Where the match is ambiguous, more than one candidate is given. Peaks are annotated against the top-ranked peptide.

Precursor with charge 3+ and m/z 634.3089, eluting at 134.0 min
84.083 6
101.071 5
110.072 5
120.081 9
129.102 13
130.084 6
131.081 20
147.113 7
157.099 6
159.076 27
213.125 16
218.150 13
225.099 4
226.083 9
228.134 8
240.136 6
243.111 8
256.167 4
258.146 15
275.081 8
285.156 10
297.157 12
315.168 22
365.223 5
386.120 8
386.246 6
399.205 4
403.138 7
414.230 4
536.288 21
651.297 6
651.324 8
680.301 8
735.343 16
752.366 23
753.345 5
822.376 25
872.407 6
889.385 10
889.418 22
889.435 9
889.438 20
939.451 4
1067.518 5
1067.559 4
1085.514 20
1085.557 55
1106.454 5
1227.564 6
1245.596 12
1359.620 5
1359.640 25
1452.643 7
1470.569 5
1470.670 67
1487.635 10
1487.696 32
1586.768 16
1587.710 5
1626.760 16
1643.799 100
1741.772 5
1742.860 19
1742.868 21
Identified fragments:
| m/z | ion |
|---|---|
| 84.083 | imm(K-NH3) |
| 101.071 | imm(Q) |
| 110.072 | imm(H) |
| 120.081 | imm(F) |
| 129.102 | y1-H2O |
| 130.084 | y1-NH3 |
| 131.081 | a2 |
| 147.113 | y1 |
| 157.099 | internal VG |
| 159.076 | b2 |
| 218.150 | y2 |
| 228.134 | internal VQ |
| 240.136 | y4^2 |
| 243.111 | internal QN |
| 256.167 | internal VGV |
| 258.146 | b3 |
| 275.081 | internal NC[Carbamidomethyl] |
| 285.156 | internal GVQ |
| 297.157 | b4-H2O |
| 315.168 | b4 |
| 365.223 | y3 |
| 386.246 | a5 |
| 399.205 | internal GVQN |
| 403.138 | internal QNC[Carbamidomethyl] |
| 414.230 | b5 |
| 536.288 | y5 |
| 651.297 | y6 |
| 680.301 | y12^2 |
| 735.343 | y7-NH3 |
| 752.366 | y7 |
| 822.376 | y15^2 |
| 872.407 | y8-NH3 |
| 889.418 | y8 |
| 1067.518 | y10-H2O |
| 1085.557 | y10 |
| 1227.564 | y11-H2O |
| 1245.596 | y11 |
| 1359.620 | y12 |
| 1470.670 | y13-NH3 |
| 1487.696 | y13 |
| 1586.768 | y14 |
| 1626.760 | y15-NH3 |
| 1643.799 | y15 |
| 1742.860 | y16 |
Top candidate: SAVGVQNC[Carbamidomethyl]PVHTDGNFAK (secure)
Modifications: carbamidomethylation on C8
Theoretical neutral mass: 1899.8897 Da
Precursor error: +7.9 ppm
Matched intensity: 78%
Order taken from the database: S1-A2, P9-V10

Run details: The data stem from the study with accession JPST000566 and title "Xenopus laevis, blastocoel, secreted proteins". Species of origin: Xenopus laevis. Enzyme: trypsin.